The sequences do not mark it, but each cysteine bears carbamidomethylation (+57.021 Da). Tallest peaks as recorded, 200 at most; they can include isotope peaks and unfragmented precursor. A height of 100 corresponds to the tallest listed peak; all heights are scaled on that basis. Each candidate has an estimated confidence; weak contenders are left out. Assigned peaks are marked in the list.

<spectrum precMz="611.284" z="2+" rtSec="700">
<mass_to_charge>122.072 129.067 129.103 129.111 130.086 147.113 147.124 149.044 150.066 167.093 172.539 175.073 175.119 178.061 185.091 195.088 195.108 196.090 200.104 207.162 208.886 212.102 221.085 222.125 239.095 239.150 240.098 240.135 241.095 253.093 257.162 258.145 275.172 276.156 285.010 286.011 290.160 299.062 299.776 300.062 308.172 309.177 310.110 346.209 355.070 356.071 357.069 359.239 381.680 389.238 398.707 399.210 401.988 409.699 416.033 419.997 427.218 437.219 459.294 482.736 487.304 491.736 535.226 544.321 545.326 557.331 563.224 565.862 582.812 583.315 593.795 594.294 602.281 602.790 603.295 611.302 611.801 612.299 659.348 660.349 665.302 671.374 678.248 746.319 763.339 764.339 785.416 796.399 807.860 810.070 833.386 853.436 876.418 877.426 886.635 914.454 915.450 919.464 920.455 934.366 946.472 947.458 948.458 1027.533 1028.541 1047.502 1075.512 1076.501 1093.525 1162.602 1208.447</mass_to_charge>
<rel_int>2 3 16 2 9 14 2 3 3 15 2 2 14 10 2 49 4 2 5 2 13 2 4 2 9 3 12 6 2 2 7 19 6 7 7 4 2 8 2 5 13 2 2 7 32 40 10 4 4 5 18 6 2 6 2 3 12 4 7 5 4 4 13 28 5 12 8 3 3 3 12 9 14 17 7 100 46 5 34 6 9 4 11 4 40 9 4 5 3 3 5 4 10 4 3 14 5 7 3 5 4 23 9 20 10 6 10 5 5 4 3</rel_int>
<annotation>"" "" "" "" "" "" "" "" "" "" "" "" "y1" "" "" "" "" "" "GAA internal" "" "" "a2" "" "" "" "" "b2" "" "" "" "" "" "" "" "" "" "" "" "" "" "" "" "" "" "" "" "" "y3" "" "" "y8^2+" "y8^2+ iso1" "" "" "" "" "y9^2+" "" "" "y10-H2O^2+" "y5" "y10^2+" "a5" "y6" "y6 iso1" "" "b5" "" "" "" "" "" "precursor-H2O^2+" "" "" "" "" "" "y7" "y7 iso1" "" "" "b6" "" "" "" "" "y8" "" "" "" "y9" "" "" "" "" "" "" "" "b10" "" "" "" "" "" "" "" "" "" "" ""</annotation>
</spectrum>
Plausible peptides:
1. [Gln->pyro-Glu]-QQEGHDGGAALR (very strong)
Formula: C49H76N18O19; Calculated mass: 1220.5534 Da; Bonds covered: 9 of 11; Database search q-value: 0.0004; From protein: Leiomodin-2 (Lmod2, Q3UHZ5); Location: 372-383; Precursor neutral mass: 1220.553 Da; Order taken from the database: Q1-Q2, G8-A9
Further peaks fit a co-eluting peptide: GHLENNPALEK (2+, m/z 611.32): 147.113 y1; 195.088 b2; 276.156 y2; 308.172 b3; 389.238 y3; 557.331 y5; 665.302 b6; 671.374 y6; 785.416 y7; 833.386 b8; 914.454 y8; 946.472 b9; 1075.512 b10

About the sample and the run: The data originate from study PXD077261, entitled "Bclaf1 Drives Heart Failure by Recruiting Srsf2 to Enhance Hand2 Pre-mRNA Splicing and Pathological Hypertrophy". Sample species: Mus musculus. Experimental condition: extract: gel band, in-gel tryptic digest. Digestion was done with trypsin. Acquisition details: instrument Q Exactive, fragmentation HCD.